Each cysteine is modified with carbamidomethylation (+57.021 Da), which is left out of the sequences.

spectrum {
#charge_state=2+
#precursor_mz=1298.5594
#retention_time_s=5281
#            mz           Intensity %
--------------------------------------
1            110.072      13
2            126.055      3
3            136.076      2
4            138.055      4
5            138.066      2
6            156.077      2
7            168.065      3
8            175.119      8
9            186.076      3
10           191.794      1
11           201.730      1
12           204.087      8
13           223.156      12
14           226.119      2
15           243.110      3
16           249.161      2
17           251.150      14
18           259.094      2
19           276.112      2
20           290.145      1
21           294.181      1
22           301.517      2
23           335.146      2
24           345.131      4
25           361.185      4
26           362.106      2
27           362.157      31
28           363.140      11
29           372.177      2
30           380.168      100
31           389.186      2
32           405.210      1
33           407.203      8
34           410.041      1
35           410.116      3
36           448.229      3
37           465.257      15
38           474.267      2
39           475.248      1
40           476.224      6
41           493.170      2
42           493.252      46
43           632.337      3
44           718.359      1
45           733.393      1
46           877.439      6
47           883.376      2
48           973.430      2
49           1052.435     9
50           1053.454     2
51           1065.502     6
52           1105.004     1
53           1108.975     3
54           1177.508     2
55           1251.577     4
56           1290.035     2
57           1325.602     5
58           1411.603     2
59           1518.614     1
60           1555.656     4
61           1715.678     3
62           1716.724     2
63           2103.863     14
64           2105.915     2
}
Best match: NQHIPQYCGSCWGMGSTSALADR
Est. probability: 0.99
PTMs: only the fixed ones; Calculated mass: 2595.1053 Da; Mass error: -0.4 ppm; Backbone bonds with an ion: 16 of 22; Order not shown by the fragments: N1-Q2, P5-Q6, G9-S10, G13-M14, G15-S16, S18-A19
Peak annotations:
110.072 → imm. H
136.076 → imm. Y
175.119 → y1+
223.156 → int HI-CO
226.119 → int PQ
243.110 → b2+
251.150 → int HI
290.145 → y2+
361.185 → y3+
362.157 → b3-H2O+
363.140 → b3-NH3+
380.168 → b3+
465.257 → a4+
474.267 → y4+
475.248 → b4-H2O+
476.224 → b4-NH3+
493.252 → b4+
632.337 → y6+
718.359 → b6+
733.393 → y7+
877.439 → y9+
1052.435 → y19++
1065.502 → y11+
1108.975 → y20++
1177.508 → y21++
1251.577 → y12+
1290.035 → prec-NH3++
1411.603 → y13+
1555.656 → y15+
1715.678 → y16+
2103.863 → y19+

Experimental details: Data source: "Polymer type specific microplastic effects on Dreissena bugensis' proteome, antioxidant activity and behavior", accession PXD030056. Derived from Dreissena rostriformis bugensis. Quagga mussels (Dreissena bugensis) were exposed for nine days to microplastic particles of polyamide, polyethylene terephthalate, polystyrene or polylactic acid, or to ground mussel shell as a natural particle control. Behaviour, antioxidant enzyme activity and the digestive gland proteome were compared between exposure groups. The peptides result from digestion with trypsin. Measured on Q Exactive HF-X.